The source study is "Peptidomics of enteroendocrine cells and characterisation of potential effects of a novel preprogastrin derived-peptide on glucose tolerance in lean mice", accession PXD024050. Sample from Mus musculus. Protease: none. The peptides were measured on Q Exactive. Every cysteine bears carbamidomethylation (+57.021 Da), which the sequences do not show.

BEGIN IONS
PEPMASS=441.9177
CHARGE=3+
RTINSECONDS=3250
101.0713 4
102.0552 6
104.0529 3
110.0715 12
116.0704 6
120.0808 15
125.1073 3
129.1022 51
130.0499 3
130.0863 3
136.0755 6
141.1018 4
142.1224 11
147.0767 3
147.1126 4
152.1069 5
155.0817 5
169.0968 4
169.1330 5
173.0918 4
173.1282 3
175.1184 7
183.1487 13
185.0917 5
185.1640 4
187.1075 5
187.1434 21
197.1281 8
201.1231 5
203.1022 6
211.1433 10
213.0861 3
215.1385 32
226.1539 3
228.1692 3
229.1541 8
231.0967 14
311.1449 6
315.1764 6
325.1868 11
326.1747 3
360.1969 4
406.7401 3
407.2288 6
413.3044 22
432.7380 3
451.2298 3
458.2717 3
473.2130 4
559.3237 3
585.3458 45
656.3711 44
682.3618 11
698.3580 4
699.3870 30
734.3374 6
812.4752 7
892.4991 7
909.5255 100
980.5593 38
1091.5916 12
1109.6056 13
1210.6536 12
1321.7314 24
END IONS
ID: LTEAPLNPKANR (prob. 99%)
Modified residues: none
Molecular formula: C57H98N18O18
Matched intensity: 58%
Cleavages seen: 9 of 11
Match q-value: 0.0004
Peak annotations: immonium E (102.0552), int AP-CO (141.1018), int AP (169.0968), y1+ (175.1184), int PL-CO (183.1487), a2+ (187.1434), b2-H2O+ (197.1281), int TE-CO (203.1022), int PL (211.1433), int TE-H2O (213.0861), b2+ (215.1385), int PK (226.1539), int TE (231.0967), int PLN (325.1868), y3+ (360.1969), y7++ (406.7401), y5+ (585.3458), y6-NH3+ (682.3618), y6+ (699.3870), y7+ (812.4752), y8-NH3+ (892.4991), y8+ (909.5255), y9+ (980.5593), y10-H2O+ (1091.5916), y10+ (1109.6056), y11+ (1210.6536)